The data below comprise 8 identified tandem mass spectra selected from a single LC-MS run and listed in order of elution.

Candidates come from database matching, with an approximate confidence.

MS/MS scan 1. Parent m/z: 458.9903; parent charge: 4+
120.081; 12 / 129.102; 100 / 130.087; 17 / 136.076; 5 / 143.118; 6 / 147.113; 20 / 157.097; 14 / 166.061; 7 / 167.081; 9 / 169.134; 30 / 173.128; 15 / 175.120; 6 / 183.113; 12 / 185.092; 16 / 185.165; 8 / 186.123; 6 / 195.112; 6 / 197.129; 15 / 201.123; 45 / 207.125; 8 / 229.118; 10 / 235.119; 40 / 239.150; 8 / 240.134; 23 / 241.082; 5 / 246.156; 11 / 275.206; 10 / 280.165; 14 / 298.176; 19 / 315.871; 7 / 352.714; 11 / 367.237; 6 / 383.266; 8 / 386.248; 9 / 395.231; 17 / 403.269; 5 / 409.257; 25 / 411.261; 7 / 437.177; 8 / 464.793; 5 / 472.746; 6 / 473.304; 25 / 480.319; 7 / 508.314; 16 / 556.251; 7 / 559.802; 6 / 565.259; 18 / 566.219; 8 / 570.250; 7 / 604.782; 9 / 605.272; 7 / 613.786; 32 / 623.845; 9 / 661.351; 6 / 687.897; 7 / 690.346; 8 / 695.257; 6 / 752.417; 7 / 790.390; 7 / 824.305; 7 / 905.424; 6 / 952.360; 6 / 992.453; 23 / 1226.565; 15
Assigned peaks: 147.113 = y1 +K | 275.206 = y2 +K | 403.269 = y3 +Q | 661.351 = y5 +EE | 790.390 = y6 +E | 905.424 = y7 +D | 992.453 = y8 +S | 565.259 = y9^2+ +H | 1226.565 = y10 +P | 613.786 = y10^2+ | 197.129 = b2 +VP | 129.102 = y1-18 | 130.087 = y1-17 | 556.251 = y9-18^2+ | 604.782 = y10-18^2+ | 605.272 = y10-17^2+ | 169.134 = a2 | 280.165 = int. PSL-18 | 298.176 = int. PSL | 395.231 = int. PPSL | 411.261 = int. PSLI | 437.177 = int. PHSD | 508.314 = int. PPSLI | 566.219 = int. PHSDE
Candidates: {"VPPSLIPHSDEEEQKK": "99%"}

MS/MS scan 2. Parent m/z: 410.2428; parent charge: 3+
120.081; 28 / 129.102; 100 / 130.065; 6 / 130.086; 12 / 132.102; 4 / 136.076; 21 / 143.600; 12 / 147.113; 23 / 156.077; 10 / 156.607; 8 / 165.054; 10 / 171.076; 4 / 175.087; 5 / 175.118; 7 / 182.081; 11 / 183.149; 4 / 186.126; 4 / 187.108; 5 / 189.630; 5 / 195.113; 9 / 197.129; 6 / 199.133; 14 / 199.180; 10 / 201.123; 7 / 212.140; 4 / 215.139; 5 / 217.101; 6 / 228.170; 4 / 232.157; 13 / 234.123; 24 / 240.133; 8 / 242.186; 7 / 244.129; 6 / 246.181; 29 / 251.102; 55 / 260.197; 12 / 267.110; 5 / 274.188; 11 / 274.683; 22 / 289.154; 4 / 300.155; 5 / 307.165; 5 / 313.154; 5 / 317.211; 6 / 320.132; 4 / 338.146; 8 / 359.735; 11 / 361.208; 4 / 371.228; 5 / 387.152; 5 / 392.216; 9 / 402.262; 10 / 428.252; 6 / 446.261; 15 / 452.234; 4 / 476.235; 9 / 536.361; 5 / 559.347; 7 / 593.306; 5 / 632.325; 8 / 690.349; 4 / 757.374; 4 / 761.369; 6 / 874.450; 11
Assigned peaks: 147.113 = y1 +K | 246.181 = y2 +V | 361.208 = y3 +D | 476.235 = y4 +D | 632.325 = y6 +GV | 761.369 = y7 +E | 874.450 = y8 +L | 129.102 = y1-18 | 130.086 = y1-17 | 228.170 = y2-18 | 199.180 = a2
Candidates: {"LLKLEGVDDVK": "99%"}

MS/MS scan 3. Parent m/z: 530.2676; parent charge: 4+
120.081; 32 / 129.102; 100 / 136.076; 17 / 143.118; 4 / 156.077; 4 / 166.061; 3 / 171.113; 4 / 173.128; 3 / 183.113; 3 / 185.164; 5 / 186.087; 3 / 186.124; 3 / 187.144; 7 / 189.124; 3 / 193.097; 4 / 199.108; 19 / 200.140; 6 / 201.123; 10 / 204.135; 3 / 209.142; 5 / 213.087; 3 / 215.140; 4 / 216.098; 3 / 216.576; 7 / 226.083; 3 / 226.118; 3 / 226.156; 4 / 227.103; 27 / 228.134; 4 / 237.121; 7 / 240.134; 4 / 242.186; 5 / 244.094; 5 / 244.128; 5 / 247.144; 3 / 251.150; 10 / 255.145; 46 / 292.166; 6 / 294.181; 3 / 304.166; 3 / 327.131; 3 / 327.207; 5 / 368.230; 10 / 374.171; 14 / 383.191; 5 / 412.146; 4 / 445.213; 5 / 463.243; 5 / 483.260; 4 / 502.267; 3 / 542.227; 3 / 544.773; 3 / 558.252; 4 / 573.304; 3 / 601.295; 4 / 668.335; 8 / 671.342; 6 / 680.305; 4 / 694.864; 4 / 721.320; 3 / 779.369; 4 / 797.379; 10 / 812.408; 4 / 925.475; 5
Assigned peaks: 255.145 = y2 +HV | 368.230 = y3 +I | 483.260 = y4 +D | 668.335 = y6 +GQ | 797.379 = y7 +E | 925.475 = y8 +K | 463.243 = y8^2+ | 544.773 = y9^2+ +Y | 242.186 = b2 +IK | 779.369 = y7-18 | 374.171 = int. PEF | 502.267 = int. KPEF | 120.081 = imm. F | 136.076 = imm. Y
Candidates: {"IKPEFANETYKEGQDIHV": "90%"}

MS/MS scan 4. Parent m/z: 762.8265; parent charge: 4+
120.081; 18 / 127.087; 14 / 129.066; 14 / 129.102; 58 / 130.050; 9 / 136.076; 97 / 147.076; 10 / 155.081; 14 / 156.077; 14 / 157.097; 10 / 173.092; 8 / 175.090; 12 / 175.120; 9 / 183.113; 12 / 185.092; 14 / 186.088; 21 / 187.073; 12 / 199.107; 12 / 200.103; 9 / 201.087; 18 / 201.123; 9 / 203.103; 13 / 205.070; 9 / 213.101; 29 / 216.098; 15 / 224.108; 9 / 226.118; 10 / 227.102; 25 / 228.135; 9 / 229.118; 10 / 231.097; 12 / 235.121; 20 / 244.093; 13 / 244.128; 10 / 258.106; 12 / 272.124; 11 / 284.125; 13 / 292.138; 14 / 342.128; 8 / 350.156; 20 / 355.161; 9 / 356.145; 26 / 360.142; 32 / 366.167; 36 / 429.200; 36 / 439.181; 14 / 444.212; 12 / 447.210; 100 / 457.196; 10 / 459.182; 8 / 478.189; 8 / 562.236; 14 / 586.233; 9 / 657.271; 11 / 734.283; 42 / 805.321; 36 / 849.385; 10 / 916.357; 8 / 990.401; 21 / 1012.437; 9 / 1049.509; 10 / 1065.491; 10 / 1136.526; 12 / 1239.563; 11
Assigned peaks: 156.077 = y1 +H | 213.101 = y2 +G | 350.156 = y3 +H | 447.210 = y4 +P | 224.108 = y4^2+ | 562.236 = y5 +D | 734.283 = y7 +GD | 805.321 = y8 +A | 990.401 = y10 +GQ | 129.066 = b2 +AG | 228.135 = b3 +V | 1239.563 = b12 | 429.200 = y4-18 | 916.357 = y9-17 | 244.093 = int. GDA | 272.124 = int. VGD | 292.138 = int. PHG | 342.128 = int. EET-18 | 356.145 = int. PEE | 360.142 = int. EET | 457.196 = int. PEET | 586.233 = int. PEETE | 657.271 = int. PEETEA | 120.081 = imm. F | 136.076 = imm. Y
Candidates: {"AGVGDASQFDKYPEETEAYGQAGDDPHGH": "90%"}

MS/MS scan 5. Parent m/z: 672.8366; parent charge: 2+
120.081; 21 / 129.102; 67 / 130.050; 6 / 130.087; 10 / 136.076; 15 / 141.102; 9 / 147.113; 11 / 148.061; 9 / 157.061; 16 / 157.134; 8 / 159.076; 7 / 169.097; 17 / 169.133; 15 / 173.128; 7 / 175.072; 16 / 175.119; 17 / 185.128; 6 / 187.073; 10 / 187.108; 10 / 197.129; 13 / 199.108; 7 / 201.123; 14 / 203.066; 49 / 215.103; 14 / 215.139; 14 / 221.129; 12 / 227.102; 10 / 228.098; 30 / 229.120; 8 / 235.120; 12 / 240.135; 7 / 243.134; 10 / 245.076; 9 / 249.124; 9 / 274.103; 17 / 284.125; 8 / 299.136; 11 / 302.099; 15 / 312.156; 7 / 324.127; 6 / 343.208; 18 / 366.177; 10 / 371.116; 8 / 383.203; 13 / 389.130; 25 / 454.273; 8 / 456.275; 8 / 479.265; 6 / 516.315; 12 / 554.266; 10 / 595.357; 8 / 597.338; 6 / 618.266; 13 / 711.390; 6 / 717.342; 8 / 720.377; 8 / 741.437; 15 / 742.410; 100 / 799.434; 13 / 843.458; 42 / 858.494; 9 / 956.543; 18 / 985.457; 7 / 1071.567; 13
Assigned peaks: 148.061 = y1 +E | 516.315 = y4 +RIV | 742.410 = y6 +PE | 843.458 = y7 +T | 956.543 = y8 +L | 1071.567 = y9 +D | 203.066 = b2 +SD | 274.103 = b3 +A | 389.130 = b4 +D | 985.457 = b9 | 130.050 = y1-18 | 229.120 = y2-18 | 371.116 = b4-18 | 175.072 = a2 | 302.099 = int. DAD | 383.203 = int. PER | 595.357 = int. PERIV
Candidates: {"SDADLTPERIVE": "99%"}

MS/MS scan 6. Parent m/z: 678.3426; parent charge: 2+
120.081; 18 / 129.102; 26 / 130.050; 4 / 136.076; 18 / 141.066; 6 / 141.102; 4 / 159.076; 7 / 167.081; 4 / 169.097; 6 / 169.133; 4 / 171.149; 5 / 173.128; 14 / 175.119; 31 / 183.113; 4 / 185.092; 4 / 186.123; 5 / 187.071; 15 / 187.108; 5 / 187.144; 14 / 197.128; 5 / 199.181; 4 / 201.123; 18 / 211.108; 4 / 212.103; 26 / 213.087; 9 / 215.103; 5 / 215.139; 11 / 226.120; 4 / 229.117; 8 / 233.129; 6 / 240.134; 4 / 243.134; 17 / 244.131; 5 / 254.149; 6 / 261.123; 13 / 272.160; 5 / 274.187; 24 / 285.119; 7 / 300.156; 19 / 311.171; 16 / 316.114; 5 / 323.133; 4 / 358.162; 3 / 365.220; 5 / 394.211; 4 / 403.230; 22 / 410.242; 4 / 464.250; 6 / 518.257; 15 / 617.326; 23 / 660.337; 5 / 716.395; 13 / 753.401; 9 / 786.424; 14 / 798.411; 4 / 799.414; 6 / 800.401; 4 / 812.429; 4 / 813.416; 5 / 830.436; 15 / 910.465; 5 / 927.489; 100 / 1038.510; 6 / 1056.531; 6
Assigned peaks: 175.119 = y1 +R | 274.187 = y2 +V | 403.230 = y3 +E | 518.257 = y4 +D | 617.326 = y5 +V | 716.395 = y6 +V | 830.436 = y7 +N | 927.489 = y8 +P | 464.250 = y8^2+ | 1056.531 = y9 +E | 187.071 = b2 +AD | 300.156 = b3 +L | 812.429 = y7-18 | 813.416 = y7-17 | 910.465 = y8-17 | 159.076 = a2 | 272.160 = a3 | 187.108 = int. VD-28 | 201.123 = int. DL-28 | 212.103 = int. PN | 215.103 = int. VD | 215.139 = int. LE-28 | 229.117 = int. DL | 243.134 = int. LE | 311.171 = int. PNV | 358.162 = int. DLE | 410.242 = int. PNVV
Candidates: {"ADLEPNVVDEVR": "99%"}

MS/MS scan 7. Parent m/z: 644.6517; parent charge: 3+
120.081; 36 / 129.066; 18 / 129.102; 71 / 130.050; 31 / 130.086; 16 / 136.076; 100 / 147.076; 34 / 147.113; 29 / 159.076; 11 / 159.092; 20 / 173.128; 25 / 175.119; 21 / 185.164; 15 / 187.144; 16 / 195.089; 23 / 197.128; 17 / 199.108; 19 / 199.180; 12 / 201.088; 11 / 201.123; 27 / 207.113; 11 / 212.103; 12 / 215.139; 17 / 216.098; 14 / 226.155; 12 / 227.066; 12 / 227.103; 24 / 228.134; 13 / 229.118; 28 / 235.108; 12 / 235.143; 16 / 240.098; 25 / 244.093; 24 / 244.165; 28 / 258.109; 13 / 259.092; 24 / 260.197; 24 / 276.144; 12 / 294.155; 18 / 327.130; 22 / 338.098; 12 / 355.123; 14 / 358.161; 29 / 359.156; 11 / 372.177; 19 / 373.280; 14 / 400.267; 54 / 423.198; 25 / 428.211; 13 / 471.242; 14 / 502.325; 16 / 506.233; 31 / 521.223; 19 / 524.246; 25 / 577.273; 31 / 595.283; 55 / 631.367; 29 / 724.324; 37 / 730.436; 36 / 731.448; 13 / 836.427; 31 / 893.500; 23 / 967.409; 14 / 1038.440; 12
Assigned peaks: 147.113 = y1 +K | 260.197 = y2 +I | 373.280 = y3 +I | 187.144 = y3^2+ | 502.325 = y4 +E | 631.367 = y5 +E | 730.436 = y6 +V | 893.500 = y7 +Y | 195.089 = b2 +HG | 294.155 = b3 +V | 423.198 = b4 +E | 212.103 = b4^2+ | 524.246 = b5 +T | 595.283 = b6 +A | 724.324 = b7 +E | 967.409 = b9 +QD | 1038.440 = b10 +A | 129.102 = y1-18 | 130.086 = y1-17 | 276.144 = b3-18 | 506.233 = b5-18 | 577.273 = b6-18 | 201.088 = int. AE | 201.123 = int. VE-28 | 207.113 = int. AY-28 | 216.098 = int. QD-28 | 229.118 = int. VE | 235.108 = int. AY | 240.098 = int. EQ-18 | 244.093 = int. QD | 258.109 = int. EQ | 259.092 = int. EE | 358.161 = int. VEE | 372.177 = int. EEI | 471.242 = int. VEEI | 521.223 = int. YVEE | 136.076 = imm. Y
Candidates: {"HGVETAEQDAYVEEIIK selected as M+1": "99%"}

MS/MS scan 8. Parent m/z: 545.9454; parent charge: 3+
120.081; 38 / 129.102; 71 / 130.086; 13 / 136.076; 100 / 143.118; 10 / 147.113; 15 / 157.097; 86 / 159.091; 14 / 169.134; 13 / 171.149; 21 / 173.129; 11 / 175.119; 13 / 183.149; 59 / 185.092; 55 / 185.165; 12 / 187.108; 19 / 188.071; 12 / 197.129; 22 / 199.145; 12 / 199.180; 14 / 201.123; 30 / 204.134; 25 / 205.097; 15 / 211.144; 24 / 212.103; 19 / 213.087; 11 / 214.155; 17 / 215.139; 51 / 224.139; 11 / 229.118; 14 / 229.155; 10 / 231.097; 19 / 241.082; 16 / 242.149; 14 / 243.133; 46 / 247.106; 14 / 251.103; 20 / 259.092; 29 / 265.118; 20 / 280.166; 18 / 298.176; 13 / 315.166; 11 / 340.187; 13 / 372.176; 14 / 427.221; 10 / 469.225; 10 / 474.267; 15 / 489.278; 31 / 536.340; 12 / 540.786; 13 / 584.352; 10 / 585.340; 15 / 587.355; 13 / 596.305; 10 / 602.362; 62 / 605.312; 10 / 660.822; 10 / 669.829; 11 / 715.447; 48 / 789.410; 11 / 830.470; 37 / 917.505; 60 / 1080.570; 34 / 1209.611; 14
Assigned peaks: 147.113 = y1 +K | 204.134 = y2 +G | 489.278 = y4 +RE | 602.362 = y5 +L | 715.447 = y6 +I | 830.470 = y7 +D | 917.505 = y8 +S | 1080.570 = y9 +Y | 540.786 = y9^2+ | 1209.611 = y10 +E | 605.312 = y10^2+ | 669.829 = y11^2+ +E | 185.092 = b2 +SP | 298.176 = b3 +L | 427.221 = b4 +E | 129.102 = y1-18 | 130.086 = y1-17 | 187.108 = y2-17 | 315.166 = y3-18 | 584.352 = y5-18 | 585.340 = y5-17 | 596.305 = y10-18^2+ | 660.822 = y11-18^2+ | 280.166 = b3-18 | 157.097 = a2 | 183.149 = int. PL-28 | 201.123 = int. DI-28 | 211.144 = int. PL | 215.139 = int. LE-28 | 229.118 = int. DI | 231.097 = int. EE-28 | 241.082 = int. EE-18 | 243.133 = int. LE | 251.103 = int. YS | 259.092 = int. EE | 340.187 = int. PLE | 372.176 = int. LEE | 136.076 = imm. Y
Candidates: {"SPLEEYSDILREGK": "99%"}

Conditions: Experimental condition: organism: Alternaria alternata; material: resting conidia. Cleaved with trypsin. Analysis was carried out on Q Exactive.